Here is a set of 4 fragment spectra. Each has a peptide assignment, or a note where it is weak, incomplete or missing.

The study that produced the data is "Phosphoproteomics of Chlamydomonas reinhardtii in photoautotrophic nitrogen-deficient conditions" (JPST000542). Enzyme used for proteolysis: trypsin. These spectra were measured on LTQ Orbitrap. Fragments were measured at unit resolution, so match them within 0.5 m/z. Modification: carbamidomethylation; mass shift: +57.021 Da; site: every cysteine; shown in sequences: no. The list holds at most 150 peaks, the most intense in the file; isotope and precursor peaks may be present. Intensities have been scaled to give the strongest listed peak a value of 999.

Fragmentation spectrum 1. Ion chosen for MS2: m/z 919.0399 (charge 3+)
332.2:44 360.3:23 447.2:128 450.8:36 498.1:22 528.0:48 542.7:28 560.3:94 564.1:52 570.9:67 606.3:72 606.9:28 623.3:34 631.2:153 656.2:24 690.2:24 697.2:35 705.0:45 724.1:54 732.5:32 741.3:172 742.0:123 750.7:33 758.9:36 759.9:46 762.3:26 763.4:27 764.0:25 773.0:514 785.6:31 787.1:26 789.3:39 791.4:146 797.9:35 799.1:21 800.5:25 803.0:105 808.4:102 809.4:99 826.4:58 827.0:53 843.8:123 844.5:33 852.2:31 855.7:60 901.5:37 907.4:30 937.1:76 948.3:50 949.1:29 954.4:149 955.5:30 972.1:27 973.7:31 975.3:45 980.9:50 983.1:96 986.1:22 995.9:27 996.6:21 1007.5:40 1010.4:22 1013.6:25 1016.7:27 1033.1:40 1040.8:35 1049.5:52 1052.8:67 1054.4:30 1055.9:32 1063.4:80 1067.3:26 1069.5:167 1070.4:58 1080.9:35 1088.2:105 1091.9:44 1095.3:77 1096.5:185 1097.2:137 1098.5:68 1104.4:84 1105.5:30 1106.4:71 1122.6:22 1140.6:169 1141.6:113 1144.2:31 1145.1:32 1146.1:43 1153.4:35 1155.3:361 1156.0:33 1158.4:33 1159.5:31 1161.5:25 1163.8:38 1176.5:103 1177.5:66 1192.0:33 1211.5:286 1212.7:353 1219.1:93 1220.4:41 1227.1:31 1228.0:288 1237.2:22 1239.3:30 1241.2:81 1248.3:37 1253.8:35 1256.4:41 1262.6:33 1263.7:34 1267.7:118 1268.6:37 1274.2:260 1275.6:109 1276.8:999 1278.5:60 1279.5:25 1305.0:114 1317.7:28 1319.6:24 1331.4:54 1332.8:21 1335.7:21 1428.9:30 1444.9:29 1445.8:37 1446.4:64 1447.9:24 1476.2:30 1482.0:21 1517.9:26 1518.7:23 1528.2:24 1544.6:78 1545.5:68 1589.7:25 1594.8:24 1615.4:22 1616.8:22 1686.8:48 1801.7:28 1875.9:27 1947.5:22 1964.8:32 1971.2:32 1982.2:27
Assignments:
* 332.2 = y4
* 447.2 = y5
* 560.3 = y6
* 564.1 = b5
* 631.2 = y7
* 741.3 = y15++
* 762.3 = b7-H3PO4
* 773.0 = b14++
* 791.4 = y8
* 797.9 = y16++
* 808.4 = b15++
* 826.4 = y17++
* 843.8 = b16++
* 954.4 = y9
* 955.5 = y9 M+1
* 975.3 = b8
* 983.1 = b18++
* 1063.4 = b10-H3PO4
* 1069.5 = y10
* 1070.4 = y10 M+1
* 1096.5 = y21++
* 1104.4 = b9
* 1105.5 = b9 M+1
* 1140.6 = y11
* 1141.6 = y11 M+1
* 1155.3 = b21++
* 1176.5 = b11-H3PO4
* 1177.5 = b11-H3PO4 M+1
* 1211.5 = y12
* 1212.7 = b22++
* 1228.0 = b24-H3PO4++
* 1241.2 = b23++
* 1267.7 = b24-H2O++
* 1274.2 = b11
* 1276.8 = b24++
* 1305.0 = b25++
* 1331.4 = b12
* 1544.6 = b14
* 1545.5 = b14 M+1
* 1594.8 = y16
* 1801.7 = b17
* 1964.8 = b18
Best match: DDGYIS(ph)EDEGLGNVAADYCAIDGAGK - 98%

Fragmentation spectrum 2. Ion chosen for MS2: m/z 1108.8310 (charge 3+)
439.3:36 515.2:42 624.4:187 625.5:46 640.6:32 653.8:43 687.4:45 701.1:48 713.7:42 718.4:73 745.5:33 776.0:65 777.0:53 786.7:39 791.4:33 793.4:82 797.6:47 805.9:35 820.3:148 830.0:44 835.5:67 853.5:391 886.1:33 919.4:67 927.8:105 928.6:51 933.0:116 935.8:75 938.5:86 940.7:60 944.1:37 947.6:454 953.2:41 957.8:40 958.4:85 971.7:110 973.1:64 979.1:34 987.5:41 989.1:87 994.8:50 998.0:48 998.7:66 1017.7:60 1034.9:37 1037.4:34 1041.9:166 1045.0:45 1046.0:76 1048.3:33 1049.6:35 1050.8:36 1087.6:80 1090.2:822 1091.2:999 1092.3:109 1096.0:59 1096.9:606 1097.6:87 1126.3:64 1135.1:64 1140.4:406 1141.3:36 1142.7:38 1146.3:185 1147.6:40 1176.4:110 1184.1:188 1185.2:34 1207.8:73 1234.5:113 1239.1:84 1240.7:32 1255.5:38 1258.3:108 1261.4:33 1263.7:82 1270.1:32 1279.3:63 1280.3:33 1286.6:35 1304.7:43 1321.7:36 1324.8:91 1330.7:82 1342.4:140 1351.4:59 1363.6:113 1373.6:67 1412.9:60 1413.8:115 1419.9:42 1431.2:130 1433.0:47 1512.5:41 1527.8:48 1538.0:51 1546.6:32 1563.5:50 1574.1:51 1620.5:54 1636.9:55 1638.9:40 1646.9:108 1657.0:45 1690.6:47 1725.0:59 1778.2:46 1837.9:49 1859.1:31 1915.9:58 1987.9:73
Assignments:
* 624.4 = y6
* 625.5 = y6 M+1
* 701.1 = b6
* 938.5 = y23-H2O++
* 947.6 = y23++
* 1041.9 = y25++
* 1048.3 = b11-H3PO4
* 1090.2 = y26++
* 1097.6 = b25++
* 1126.3 = b26++
* 1140.4 = y27++
* 1146.3 = b11
* 1184.1 = y28++
* 1207.8 = b29-H3PO4++
* 1258.3 = y14
* 1342.4 = b31-H2O++ or b31-NH3++
* 1431.2 = b14
Best match: GM(ox)S(ph)DTLGSLSTPSTPPAGGGAGAAGGGGFSTPPPASR - 55%; alternatively GM(ox)SDT(ph)LGSLSTPSTPPAGGGAGAAGGGGFSTPPPASR - 30%; alternatively GM(ox)SDTLGS(ph)LSTPSTPPAGGGAGAAGGGGFSTPPPASR - 5%

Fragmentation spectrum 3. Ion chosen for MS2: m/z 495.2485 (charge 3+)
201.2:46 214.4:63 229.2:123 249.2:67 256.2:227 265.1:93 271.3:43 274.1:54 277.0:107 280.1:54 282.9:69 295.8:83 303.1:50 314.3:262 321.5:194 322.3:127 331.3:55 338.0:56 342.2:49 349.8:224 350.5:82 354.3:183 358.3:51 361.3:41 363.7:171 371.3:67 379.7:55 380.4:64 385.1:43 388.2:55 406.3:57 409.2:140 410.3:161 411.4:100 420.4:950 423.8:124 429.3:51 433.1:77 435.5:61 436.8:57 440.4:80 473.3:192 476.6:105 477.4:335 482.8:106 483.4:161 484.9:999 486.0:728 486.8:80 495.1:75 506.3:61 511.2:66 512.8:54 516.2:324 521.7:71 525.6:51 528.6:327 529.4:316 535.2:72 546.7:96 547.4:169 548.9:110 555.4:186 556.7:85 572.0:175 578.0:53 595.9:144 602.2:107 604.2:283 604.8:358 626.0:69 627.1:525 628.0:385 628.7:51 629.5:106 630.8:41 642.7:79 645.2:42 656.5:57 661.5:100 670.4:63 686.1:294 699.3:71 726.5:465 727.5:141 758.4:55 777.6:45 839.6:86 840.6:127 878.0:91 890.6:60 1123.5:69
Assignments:
* 249.2 = a2
* 274.1 = y5-H3PO4++
* 314.3 = b5++
* 331.3 = y3-H3PO4
* 342.2 = y2
* 363.7 = b6++
* 379.7 = y6++
* 420.4 = b7++
* 477.4 = y9-H3PO4++ or y8++
* 484.9 = b8++
* 516.2 = y4
* 528.6 = b9++
* 547.4 = y5-H3PO4
* 555.4 = y10-H3PO4++
* 572.0 = b10++
* 604.2 = y10++
* 645.2 = y5
* 686.1 = y11++
* 726.5 = b6
* 727.5 = b6 M+1
* 758.4 = y6
* 839.6 = b7
Best match: LYRPPVLESSS(ph)R - 85%; alternatively LYRPPVLESS(ph)SR - 10%

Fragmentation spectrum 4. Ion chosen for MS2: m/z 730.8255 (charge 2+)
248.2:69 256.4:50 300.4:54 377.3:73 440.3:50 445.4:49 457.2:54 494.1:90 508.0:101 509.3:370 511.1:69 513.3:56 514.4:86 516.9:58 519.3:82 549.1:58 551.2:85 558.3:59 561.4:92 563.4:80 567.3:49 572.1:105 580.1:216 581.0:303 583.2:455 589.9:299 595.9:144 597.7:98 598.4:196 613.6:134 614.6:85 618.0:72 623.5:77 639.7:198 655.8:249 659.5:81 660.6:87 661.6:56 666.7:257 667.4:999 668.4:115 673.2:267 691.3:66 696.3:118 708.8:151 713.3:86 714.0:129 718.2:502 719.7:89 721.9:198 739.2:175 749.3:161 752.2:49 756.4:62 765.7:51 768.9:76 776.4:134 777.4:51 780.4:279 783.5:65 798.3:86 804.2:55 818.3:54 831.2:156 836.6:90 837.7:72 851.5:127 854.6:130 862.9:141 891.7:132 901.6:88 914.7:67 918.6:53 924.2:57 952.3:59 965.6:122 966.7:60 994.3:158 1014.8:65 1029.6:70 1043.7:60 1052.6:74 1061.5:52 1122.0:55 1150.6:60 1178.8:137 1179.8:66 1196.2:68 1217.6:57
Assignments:
* 248.2 = y2
* 377.3 = y3-H2O
* 509.3 = y5
* 563.4 = y6-NH3
* 583.2 = b7-H3PO4
* 667.4 = y7
* 668.4 = y7 M+1
* 721.9 = parent-H2O++
* 776.4 = b8-H2O
* 780.4 = y8
* 783.5 = b9-H3PO4
* 851.5 = y9
* 854.6 = b10-H3PO4
* 952.3 = b10
* 965.6 = y10
* 966.7 = y10 M+1
* 1052.6 = y11
* 1178.8 = y13-H3PO4
* 1179.8 = y13-H3PO4 M+1
Best match: AIGS(ph)SNALSAGGM(ox)TK - 85%; alternatively AIGSS(ph)NALSAGGM(ox)TK - 15%